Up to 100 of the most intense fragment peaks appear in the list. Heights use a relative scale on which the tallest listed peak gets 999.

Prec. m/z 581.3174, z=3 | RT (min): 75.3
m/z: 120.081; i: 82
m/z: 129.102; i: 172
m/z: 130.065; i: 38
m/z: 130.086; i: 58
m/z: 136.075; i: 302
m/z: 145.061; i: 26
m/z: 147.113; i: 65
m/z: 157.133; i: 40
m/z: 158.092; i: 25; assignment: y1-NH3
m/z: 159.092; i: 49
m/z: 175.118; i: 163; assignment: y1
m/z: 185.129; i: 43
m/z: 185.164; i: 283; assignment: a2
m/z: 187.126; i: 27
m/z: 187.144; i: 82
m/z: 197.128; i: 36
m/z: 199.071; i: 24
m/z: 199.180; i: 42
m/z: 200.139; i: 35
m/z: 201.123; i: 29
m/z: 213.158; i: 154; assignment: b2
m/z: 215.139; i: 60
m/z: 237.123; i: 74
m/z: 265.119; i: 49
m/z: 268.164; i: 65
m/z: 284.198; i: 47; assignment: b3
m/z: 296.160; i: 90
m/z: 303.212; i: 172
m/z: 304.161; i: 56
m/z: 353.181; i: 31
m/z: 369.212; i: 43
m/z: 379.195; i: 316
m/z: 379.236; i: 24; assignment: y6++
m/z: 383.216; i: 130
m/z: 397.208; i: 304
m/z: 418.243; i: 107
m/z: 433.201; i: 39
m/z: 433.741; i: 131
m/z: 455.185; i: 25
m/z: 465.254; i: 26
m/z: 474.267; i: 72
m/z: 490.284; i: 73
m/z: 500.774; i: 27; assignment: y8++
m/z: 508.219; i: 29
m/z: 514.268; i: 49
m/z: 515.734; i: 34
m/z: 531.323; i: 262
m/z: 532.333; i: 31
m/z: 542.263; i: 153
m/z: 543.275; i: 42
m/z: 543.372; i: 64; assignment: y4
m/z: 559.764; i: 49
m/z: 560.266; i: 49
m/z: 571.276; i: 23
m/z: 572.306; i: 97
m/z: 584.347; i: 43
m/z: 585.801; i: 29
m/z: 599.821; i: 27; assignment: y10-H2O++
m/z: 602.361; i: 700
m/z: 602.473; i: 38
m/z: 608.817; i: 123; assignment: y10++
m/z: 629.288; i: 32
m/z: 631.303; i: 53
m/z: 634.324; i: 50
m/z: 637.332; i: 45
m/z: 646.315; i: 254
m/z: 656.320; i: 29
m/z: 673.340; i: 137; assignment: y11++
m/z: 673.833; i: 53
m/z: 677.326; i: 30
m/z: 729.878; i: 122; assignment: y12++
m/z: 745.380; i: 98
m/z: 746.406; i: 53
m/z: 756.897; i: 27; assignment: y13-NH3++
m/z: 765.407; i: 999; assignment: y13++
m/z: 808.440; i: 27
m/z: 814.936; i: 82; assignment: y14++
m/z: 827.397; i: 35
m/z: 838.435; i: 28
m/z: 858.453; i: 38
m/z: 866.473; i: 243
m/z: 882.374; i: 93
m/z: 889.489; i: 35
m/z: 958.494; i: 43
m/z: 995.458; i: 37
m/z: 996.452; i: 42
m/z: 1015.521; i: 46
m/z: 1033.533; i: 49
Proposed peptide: LVALESEQDVDVIRR, 0.99
Formula: C74H128N22O26; Precursor error: -3.8 ppm; Matched intensity: 28%; Backbone bonds with an ion: 9 of 14; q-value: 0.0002; Protein match: Transcription regulator TrmB N-terminal domain-containing protein (BATR1942_00465, A0ABM5LT67); Position in protein: 96-110; Measured neutral mass: 1740.930 Da; Order taken from the database: S6-E7, Q8-D9, V10-D11, V12-R14
Likely co-fragmented peptide: VEHTDWNLVNVEER [z=3] - 304.161 y2 | 433.201 y3 | 646.315 y5 | 745.380 y6 | 882.374 b7 | 995.458 b8

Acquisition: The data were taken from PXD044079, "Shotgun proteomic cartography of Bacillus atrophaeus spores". The sample is from Bacillus atrophaeus ATCC 9372. Sample details: strain: ATCC 9372; material: spores; extract: SDS-PAGE single band, trypsin digest. The enzyme used for digestion was trypsin. Acquisition instrument: Q Exactive HF.